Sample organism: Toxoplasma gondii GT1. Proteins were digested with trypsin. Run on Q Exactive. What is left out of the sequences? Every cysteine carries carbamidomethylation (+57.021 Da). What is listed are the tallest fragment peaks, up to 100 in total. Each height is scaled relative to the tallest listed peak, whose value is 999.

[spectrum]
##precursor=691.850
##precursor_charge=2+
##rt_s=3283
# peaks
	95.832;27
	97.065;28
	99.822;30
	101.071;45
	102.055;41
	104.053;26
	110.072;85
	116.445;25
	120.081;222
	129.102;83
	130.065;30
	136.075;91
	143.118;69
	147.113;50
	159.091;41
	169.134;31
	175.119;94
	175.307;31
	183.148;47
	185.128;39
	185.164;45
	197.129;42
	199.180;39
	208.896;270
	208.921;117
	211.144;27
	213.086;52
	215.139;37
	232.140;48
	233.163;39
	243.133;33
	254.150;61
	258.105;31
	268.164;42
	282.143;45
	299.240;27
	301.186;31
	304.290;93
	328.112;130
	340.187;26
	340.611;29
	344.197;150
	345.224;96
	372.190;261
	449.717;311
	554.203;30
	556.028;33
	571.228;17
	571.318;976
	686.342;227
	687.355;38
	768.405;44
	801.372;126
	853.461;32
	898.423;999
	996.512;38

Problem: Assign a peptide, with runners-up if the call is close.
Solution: [Gln->pyro-Glu]-QFILPDDPEIGR, almost certain, 99%

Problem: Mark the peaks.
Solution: imm Q = 101.071 | imm E = 102.055 | imm F = 120.081 | y1 = 175.119 | int. LP-CO = 183.148 | int. LP = 211.144 | int. PD = 213.086 | int. EI-CO = 215.139 | y2 = 232.140 | int. EI = 243.133 | int. PDD = 328.112 | int. PEI = 340.187 | a3 = 344.197 | y3 = 345.224 | b3 = 372.190 | y8++ = 449.717 | y5 = 571.318 | y6 = 686.342 | y7 = 801.372 | y8 = 898.423

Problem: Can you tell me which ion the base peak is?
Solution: The peak at m/z 898.423 is assigned to y8, which represents the last 8 residues (PDDPEIGR), charge 1+.

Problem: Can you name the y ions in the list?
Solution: y1, y2, y3, y5, y6, y7 and y8.